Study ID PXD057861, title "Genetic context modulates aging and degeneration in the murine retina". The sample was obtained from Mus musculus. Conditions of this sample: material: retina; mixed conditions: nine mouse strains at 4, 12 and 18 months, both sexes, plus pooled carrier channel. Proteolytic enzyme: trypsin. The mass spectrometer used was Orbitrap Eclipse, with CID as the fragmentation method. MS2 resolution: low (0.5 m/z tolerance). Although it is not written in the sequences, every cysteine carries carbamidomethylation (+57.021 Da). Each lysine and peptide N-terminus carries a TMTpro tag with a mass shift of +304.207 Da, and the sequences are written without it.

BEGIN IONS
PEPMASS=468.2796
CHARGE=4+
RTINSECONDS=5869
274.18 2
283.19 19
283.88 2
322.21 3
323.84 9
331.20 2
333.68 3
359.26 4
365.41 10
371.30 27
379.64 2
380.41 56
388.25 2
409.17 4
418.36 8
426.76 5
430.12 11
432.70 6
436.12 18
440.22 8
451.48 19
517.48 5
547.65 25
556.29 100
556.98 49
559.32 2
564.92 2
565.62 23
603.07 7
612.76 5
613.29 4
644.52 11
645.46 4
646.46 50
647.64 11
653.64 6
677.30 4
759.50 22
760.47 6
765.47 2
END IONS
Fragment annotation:
ion	m/z
y2²⁺	283.19
b3²⁺	323.84
b4²⁺	380.41
b1	418.36
y1	451.48
b2	517.48
y7²⁺	556.29
y2	565.62
b8²⁺	603.07
b9-H2O²⁺	644.52
b3	646.46
b3+i	647.64
b9²⁺	653.64
b4	759.50
b4+i	760.47
First choice: IVEIPFNSTNK [99%]
Modifications: only the fixed ones
Molecular formula: C73[13C]14H142N16[15N]4O24
Theoretical neutral mass: 1869.0857 Da
Precursor mass error: +1.9 ppm
Share of listed intensity explained: 63%
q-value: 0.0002
Protein match: Sodium/potassium-transporting ATPase subunit alpha-1 (Atp1a1, Q8VDN2)
Protein positions: 477-487
Species: Mus musculus
Precursor neutral mass: 1869.089 Da
Order not shown by the fragments: P5-S8